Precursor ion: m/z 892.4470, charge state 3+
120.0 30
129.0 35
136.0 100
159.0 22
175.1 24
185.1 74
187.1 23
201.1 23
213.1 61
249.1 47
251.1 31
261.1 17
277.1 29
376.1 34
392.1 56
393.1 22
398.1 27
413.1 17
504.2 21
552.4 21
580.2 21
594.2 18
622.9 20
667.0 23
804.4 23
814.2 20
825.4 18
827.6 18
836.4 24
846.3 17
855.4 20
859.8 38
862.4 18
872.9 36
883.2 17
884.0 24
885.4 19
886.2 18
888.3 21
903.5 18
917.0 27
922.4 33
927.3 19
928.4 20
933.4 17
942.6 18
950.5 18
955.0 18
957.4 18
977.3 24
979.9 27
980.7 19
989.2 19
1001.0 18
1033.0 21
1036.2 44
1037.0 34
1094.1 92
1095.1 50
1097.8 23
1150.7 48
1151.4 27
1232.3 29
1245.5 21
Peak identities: y1 at 175.1; y4 at 504.2; y7 at 885.4; y15 2+ at 872.9; y16 2+ at 922.4; y17 2+ at 979.9; y19 2+ at 1094.1; y20 2+ at 1150.7; y21 2+ at 1232.3; y22 3+ at 859.8; b2 at 213.1; b3 at 376.1; b11-H2O 2+ at 622.9; a2 at 185.1; a8 at 903.5; y14 2+ or a7 at 804.4; imm F at 120.0; imm Y at 136.0
Candidate: VLYIDIDVHHGDGVQEAFYLTDR, highly likely
Precursor mass error: +6.1 ppm | Matched intensity: 40% | Source protein: Histone deacetylase (HDAC3, Q9VNC2) | Protein positions: 169-191 | Species: Drosophila melanogaster | Stretches of unproven order: D5-I6, H9-E16, A17-Y19, L20-D22

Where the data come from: Species listed for the study: Drosophila melanogaster and Homo sapiens. Recorded for this sample: strain: S2. The proteins underwent trypsin digestion. Instrument of acquisition: Orbitrap Fusion. Fragment tolerance: 0.5 m/z.